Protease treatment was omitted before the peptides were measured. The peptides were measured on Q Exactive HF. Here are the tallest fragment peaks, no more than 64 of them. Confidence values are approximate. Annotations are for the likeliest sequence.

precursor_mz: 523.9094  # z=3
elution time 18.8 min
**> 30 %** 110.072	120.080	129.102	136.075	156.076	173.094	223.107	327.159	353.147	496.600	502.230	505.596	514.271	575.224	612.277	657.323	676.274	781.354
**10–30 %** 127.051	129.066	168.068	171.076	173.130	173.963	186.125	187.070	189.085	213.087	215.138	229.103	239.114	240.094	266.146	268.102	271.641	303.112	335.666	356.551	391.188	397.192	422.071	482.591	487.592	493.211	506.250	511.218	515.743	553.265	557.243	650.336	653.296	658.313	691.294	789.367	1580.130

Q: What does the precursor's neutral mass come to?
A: In daltons, 1568.706, from (m/z − 1.00728) × 3.

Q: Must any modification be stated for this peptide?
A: Yes, the peptide bears oxidation on M13.

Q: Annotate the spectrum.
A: 156.076 = y1, 303.112 = y2, 575.224 = y5, 676.274 = y6, 789.367 = y7, 229.103 = b2, 397.192 = b4, 653.296 = b6, 781.354 = b7, 239.114 = y2-CH4SO, 612.277 = y6-CH4SO, 110.072 = imm H

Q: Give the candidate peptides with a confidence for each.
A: MPPAQQQITSGQM(ox)H (0.99)

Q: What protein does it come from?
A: Talin-1 (TLN1, Q9Y490), residues 468 to 481.

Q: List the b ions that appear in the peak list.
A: b2, b4, b6 and b7.

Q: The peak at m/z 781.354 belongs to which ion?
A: Identity of m/z 781.354: b7 - the first 7 residues (MPPAQQQ), charge 1+.